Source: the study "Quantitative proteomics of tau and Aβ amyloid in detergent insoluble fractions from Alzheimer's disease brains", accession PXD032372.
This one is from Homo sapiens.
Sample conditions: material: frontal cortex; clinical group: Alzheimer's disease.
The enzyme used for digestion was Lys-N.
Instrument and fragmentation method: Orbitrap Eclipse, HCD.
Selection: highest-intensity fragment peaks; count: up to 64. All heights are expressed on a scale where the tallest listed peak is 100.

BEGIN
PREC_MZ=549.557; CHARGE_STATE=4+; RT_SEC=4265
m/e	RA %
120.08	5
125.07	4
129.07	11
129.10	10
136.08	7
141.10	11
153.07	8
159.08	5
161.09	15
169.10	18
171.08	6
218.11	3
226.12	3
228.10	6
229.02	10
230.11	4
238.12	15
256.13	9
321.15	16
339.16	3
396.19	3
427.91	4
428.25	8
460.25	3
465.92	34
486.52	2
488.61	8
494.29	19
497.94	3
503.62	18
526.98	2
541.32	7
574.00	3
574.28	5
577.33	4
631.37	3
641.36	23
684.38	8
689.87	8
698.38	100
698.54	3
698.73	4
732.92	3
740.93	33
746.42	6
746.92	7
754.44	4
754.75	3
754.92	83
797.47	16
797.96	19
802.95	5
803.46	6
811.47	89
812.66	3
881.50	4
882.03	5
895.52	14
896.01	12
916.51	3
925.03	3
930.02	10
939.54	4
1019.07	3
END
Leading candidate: KLWRDGRGALQNIIPASTGAA - 90%
Theoretical neutral mass: 2194.1971 Da
Intensity explained: 66%
Cleavages seen: 8 of 20
Protein match: Glyceraldehyde-3-phosphate dehydrogenase (GAPDH, P04406)
Location: 194-214
Measured neutral mass: 2194.199 Da
Residues the ladder does not order: K1-L10, P15-A16, S17-T18
Assignments:
- 698.38: b12^2+
- 811.47: b14^2+
- 754.92: b13^2+
- 465.92: b12^3+
- 641.36: b11^2+
- 169.10: internal-PA
- 503.62: b13^3+
- 161.09: y2
- 238.12: internal-PAS-H2O
- 895.52: b16^2+
- 129.07: internal-GA
- 141.10: internal-PA-CO
- 930.02: b17-H2O^2+
- 256.13: internal-PAS
- 689.87: b12-NH3^2+
- 541.32: b14^3+
- 746.92: b13-NH3^2+ 13C
- 746.42: b13-NH3^2+
- 803.46: b14-NH3^2+ 13C
- 574.28: y7
- 159.08: internal-AS
- 802.95: b14-NH3^2+
- 427.91: b11^3+
- 230.11: internal-TGA
- 577.33: b10^2+
- 218.11: y3